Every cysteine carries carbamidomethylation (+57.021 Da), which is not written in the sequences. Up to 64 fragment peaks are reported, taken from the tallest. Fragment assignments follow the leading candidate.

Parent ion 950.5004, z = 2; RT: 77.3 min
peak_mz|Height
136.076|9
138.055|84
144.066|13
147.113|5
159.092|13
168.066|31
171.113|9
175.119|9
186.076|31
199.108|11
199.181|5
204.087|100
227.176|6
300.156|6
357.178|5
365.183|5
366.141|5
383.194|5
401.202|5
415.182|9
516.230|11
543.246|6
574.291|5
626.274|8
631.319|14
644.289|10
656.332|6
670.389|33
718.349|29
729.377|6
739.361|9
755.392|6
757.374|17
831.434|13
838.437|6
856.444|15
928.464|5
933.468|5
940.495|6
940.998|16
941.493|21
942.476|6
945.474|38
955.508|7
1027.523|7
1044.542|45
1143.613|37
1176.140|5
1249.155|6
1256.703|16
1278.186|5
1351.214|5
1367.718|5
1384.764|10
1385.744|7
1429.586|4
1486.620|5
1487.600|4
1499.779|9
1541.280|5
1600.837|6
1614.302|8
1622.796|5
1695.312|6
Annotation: 147.113 y1+, 574.291 y5+, 631.319 y6+, 718.349 y7+, 831.434 y8+, 945.474 y9+, 1044.542 y10+, 1143.613 y11+, 1256.703 y12+, 1384.764 y13+, 1499.779 y14+, 1600.837 y15+, 199.108 b2+, 300.156 b3+, 401.202 b4+, 516.230 b5+, 644.289 b6+, 757.374 b7+, 856.444 b8+, 955.508 b9+, 1027.523 y10-NH3+, 1367.718 y13-NH3+, 383.194 b4-H2O+, 626.274 b6-H2O+, 739.361 b7-H2O+, 838.437 b8-H2O+, 171.113 a2+, 729.377 a7+, 941.493 precursor-H2O++, 357.178 int(DQL), 415.182 int(PTTD), 543.246 int(PTTDQ)
Proposed peptides:
  TPTTDQLVVNLSGGNQQK [strong, 90%]
Calculated mass: 1898.9698 Da
Precursor error: +8.7 ppm
Bonds covered: 13 of 17
Residues whose order the peaks leave open: T1-P2, G14-Q17

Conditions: The sample was digested using trypsin.